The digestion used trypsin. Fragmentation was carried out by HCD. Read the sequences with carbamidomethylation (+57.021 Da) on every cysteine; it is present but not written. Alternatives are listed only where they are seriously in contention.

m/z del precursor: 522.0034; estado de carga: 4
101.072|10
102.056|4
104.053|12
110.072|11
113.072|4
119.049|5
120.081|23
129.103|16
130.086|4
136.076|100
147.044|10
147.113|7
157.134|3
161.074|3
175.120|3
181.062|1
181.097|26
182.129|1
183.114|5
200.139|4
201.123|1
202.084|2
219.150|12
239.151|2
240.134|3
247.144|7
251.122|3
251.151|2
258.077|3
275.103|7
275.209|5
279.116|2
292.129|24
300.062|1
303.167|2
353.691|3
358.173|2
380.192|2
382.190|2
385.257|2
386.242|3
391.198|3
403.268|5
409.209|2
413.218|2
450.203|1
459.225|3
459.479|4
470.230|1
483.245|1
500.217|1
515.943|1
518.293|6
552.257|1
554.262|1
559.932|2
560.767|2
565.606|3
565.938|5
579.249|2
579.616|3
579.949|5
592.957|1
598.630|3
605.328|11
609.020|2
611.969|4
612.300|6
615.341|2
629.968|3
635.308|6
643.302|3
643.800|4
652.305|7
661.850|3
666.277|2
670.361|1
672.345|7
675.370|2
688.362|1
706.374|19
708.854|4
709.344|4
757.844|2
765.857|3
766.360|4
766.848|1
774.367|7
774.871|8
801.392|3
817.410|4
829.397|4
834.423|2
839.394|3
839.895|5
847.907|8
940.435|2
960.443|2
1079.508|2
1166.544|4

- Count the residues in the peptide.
  17 residues in total.

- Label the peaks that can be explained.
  {"136.076": "immonium Y", "292.129": "b(2)", "120.081": "immonium F", "706.374": "y(6)", "129.103": "y(1)-H2O", "219.150": "VF-CO internal", "104.053": "immonium M", "110.072": "immonium H", "605.328": "y(5)", "101.072": "immonium Q", "774.871": "y(13)^2+ iso1", "847.907": "y(14)^2+", "774.367": "y(13)^2+", "275.103": "b(2)-NH3", "652.305": "y(11)^2+", "247.144": "VF internal", "147.113": "y(1)", "518.293": "y(4)", "839.895": "y(14)-NH3^2+ iso1", "403.268": "y(3)", "275.209": "y(2)", "565.938": "y(14)^3+ iso1", "817.410": "y(7)-NH3", "766.360": "y(13)-NH3^2+ iso1", "708.854": "y(12)^2+", "1166.544": "y(10)", "643.800": "y(11)-NH3^2+", "130.086": "y(1)-NH3", "765.857": "y(13)-NH3^2+", "251.122": "FM-CO internal", "643.302": "y(11)-H2O^2+", "353.691": "y(6)^2+", "391.198": "b(3)", "839.394": "y(14)-NH3^2+", "386.242": "y(3)-NH3", "598.630": "y(15)^3+", "565.606": "y(14)^3+", "279.116": "FM internal", "251.151": "LH internal", "303.167": "y(5)^2+", "202.084": "SN internal", "560.767": "b(9)^2+", "409.209": "y(7)-NH3^2+", "385.257": "y(3)-H2O", "382.190": "MLH internal", "1079.508": "y(9)", "483.245": "y(8)^2+", "688.362": "y(6)-H2O", "552.257": "b(9)-NH3^2+"}

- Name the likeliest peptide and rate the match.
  {"YQVFMLHSNMQTSDQKK": "firm, 99%"}